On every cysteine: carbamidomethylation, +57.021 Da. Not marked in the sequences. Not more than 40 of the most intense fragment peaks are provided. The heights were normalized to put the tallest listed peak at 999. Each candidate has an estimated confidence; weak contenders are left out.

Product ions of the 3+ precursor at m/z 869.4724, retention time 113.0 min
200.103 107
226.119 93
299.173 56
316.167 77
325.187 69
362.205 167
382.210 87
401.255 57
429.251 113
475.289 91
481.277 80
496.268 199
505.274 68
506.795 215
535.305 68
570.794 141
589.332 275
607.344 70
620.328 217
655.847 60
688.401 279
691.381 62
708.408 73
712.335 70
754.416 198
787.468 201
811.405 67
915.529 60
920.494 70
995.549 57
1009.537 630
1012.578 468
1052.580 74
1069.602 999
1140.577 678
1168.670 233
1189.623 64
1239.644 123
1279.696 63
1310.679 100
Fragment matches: [(362.205, "y3 +NTK"), (475.289, "y4 +I"), (589.332, "y5 +N"), (688.401, "y6 +V"), (787.468, "y7 +V"), (915.529, "y8 +Q"), (1012.578, "y9 +P"), (506.795, "y9++"), (1069.602, "y10 +G"), (535.305, "y10++"), (1168.670, "y11 +V"), (316.167, "b3 +FPA"), (429.251, "b4 +L"), (754.416, "b7 +PLD"), (1009.537, "b10 +PSA"), (1140.577, "b11 +M"), (1239.644, "b12 +V"), (1310.679, "b13 +A"), (995.549, "y9-NH3"), (1052.580, "y10-NH3"), (1279.696, "y12-NH3"), (920.494, "b9-H2O"), (401.255, "a4"), (200.103, "int. AQ"), (226.119, "int. PQ"), (299.173, "int. VAQ"), (325.187, "int. PQV"), (382.210, "int. QVGP"), (607.344, "int. PALPLD")]
Assignment: FPALPLDPSAMVAQVGPQVVNINTK
Match probability: 98%
Elemental formula: C118H192N30O34S; Calculated mass: 2605.3938 Da; Matched intensity: 84%; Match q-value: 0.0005; Protein: Serine protease, putative (MT0133, L7N4F0); Residues: 45-69; Taxon: Mycobacterium tuberculosis

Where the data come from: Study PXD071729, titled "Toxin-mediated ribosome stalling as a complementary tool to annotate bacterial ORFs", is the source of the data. The sample was prepared from Mycobacterium tuberculosis H37Rv. The protease used was trypsin. MS/MS acquired on Orbitrap Eclipse.